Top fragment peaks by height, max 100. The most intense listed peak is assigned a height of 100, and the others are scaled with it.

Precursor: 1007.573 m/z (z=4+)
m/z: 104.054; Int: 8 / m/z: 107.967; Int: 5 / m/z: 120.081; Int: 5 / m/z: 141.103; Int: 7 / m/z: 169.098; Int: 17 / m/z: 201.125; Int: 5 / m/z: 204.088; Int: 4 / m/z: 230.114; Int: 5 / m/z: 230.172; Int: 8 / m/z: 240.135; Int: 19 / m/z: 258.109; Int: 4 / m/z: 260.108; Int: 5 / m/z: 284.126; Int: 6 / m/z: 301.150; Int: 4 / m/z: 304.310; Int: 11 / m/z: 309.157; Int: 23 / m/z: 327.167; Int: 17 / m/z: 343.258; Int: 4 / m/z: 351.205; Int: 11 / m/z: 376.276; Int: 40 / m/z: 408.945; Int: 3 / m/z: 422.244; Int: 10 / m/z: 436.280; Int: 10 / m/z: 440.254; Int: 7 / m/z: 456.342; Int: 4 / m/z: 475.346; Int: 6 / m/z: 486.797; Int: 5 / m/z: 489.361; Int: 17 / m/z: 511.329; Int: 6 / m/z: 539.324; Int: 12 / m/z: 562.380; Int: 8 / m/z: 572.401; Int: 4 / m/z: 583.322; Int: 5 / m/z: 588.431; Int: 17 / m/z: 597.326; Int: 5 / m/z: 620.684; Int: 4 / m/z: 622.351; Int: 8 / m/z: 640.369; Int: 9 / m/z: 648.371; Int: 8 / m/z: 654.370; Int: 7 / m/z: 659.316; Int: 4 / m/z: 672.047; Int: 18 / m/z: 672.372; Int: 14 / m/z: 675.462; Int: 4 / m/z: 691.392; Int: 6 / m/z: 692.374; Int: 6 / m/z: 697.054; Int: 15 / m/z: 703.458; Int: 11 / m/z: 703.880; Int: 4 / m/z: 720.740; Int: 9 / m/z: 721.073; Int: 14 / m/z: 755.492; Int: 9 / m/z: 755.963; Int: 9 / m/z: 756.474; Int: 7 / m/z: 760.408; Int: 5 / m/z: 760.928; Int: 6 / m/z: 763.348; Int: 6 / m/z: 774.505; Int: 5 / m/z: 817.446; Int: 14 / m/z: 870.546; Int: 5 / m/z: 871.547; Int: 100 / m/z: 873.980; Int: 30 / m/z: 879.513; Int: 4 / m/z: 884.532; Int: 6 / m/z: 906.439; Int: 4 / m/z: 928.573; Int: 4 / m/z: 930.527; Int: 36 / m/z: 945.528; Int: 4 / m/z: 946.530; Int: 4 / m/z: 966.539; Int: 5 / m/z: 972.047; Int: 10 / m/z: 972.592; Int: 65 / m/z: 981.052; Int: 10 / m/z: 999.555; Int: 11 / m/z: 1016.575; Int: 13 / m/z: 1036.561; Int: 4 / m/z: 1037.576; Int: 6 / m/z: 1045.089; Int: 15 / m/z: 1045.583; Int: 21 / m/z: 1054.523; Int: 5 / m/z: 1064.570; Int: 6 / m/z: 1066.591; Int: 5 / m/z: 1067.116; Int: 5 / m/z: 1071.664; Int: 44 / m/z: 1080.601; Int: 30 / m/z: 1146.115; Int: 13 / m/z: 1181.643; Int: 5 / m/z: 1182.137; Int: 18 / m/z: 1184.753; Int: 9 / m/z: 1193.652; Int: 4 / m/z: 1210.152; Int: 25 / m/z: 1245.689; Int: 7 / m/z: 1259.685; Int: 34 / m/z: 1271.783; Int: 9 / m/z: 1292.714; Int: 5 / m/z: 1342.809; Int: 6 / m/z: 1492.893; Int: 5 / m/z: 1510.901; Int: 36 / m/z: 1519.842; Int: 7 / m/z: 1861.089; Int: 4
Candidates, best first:
- (tmt)-LLLADENGHVGGINLLTAGAMAGVPAASLVTPADVIK(tmt): fairly confident, 90%
Calculated mass: 4026.2593 Da
Share of listed intensity explained: 46%
Backbone bonds with an ion: 16 of 36
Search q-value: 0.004
Protein's organism: Rattus norvegicus
Observed mass: 4026.263 Da
Peak identities: 104.054 = Imm-M; 230.114 = int TAG; 230.172 = intact tag; 240.135 = int PAA; 260.108 = int GAM; 284.126 = int PAD; 301.150 = int TAGA; 327.167 = int PAAS; 343.258 = b1; 376.276 = y1; 436.280 = y6^2; 440.254 = int PAASL; 456.342 = b2; 486.797 = y7^2; 489.361 = y2; 539.324 = int PAASLV; 588.431 = y3; 703.458 = y4; 755.492 = b5; 755.963 = y13^2; 756.474 = y5-H2O; 774.505 = y5; 871.547 = y6; 884.532 = b6; 972.047 = b17-NH3^2; 972.592 = y7; 1037.576 = b8-H2O; 1071.664 = y8; 1184.753 = y9; 1271.783 = y10; 1342.809 = y11; 1492.893 = y13-H2O; 1510.901 = y13; 1519.842 = b30-NH3^2

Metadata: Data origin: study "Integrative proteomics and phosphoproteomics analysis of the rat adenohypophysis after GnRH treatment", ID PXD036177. In terms of species, the sample is from Rattus norvegicus. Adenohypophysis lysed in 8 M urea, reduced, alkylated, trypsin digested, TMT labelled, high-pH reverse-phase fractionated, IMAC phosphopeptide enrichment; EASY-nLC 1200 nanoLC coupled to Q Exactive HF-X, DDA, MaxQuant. Conditions of this sample: material: adenohypophysis; multiplexed conditions: negative control and GnRH (gonadorelin) treated. Digest: trypsin. The data were collected using HCD fragmentation.